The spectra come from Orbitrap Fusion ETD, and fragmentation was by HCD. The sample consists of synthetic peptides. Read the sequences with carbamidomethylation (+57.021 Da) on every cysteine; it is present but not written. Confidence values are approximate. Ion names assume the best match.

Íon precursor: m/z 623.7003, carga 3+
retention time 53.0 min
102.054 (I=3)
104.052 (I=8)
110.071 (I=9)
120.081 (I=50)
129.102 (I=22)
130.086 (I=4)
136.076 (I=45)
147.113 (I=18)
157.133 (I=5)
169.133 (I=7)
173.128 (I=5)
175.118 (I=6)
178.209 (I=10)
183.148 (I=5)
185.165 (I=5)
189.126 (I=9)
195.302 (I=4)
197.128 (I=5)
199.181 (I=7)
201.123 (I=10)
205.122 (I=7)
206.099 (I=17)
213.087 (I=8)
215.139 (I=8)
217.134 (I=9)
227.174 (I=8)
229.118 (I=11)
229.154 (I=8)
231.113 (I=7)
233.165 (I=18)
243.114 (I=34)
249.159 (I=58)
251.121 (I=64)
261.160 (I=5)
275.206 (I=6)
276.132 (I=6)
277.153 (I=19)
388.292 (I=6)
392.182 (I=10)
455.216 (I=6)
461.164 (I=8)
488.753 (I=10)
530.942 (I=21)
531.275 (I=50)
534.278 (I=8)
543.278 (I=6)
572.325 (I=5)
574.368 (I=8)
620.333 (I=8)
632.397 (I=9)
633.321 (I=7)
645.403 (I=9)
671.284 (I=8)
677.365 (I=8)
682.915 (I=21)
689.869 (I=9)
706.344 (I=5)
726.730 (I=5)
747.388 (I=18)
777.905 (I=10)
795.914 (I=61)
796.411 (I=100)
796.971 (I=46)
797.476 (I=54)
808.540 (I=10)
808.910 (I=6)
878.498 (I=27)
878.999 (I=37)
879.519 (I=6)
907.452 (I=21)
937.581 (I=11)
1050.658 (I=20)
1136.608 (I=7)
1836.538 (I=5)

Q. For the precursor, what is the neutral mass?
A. The m/z less the proton mass (1.00728), all multiplied by 3, is 1868.079 Da.

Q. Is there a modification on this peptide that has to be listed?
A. Nope.

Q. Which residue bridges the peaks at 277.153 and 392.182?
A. Here the gap is 115.029, a match for aspartate (D) with its residue mass of 115.027.

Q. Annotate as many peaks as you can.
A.
147.113  y1
275.206  y2
388.292  y3
808.540  y7
937.581  y8
1050.658  y9
632.397  y11^2
682.915  y12^2
796.971  y14^2
878.498  y15^2
277.153  b2
392.182  b3
129.102  y1-H2O
130.086  y1-NH3
249.159  a2
102.054  Imm-E
110.071  Imm-H
136.076  Imm-Y
797.476  y14^2 isotope
878.999  y15^2 isotope

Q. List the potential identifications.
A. IYDITNVLEGIHLIKK (firm, 99%)

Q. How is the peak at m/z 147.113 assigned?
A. The peak at m/z 147.113 comes from y1, that is, the last residue (K), charge 1+.

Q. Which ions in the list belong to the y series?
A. y1, y2, y3, y7, y8, y9, y11, y12, y14 and y15.

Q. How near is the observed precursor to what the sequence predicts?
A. The calculated m/z comes out at 623.6997, for an error of +1.0 ppm.

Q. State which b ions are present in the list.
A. b2 and b3.